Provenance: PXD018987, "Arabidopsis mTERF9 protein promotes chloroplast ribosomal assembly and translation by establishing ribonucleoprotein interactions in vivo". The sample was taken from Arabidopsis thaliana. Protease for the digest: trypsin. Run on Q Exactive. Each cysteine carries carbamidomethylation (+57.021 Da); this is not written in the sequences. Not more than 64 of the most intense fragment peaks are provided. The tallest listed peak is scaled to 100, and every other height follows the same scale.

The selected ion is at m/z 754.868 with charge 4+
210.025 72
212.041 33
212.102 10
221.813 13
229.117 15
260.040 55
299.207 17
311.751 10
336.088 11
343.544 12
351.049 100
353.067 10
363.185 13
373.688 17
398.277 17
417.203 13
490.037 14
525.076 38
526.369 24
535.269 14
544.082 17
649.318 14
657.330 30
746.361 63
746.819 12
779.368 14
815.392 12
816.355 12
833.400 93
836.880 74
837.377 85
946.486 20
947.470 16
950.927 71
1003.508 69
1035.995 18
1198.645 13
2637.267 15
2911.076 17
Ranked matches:
- KGIVKPEESETDEDDLDLGISPNATSEK [firm, 99%]
Modified residues: none; Molecular formula: C126H206N32O53; Residues whose order the peaks leave open: K1-I3, P6-T11, E13-D14, L16-D17, A24-T25, S26-K28
Peaks accounted for: y3 = 363.185, y5 = 535.269, y6 = 649.318, y7 = 746.361, y7^2+ = 373.688, y8 = 833.400, y8^2+ = 417.203, y9 = 946.486, y10 = 1003.508, b3 = 299.207, b4 = 398.277, b5 = 526.369, b11 = 1198.645, b12^2+ = 657.330, b14^2+ = 779.368, b15^2+ = 836.880, b17^2+ = 950.927, b19^2+ = 1035.995, y8-18 = 815.392, b25-17 = 2637.267, PN internal = 212.102, DL internal = 229.117, b15^2+ isotope = 837.377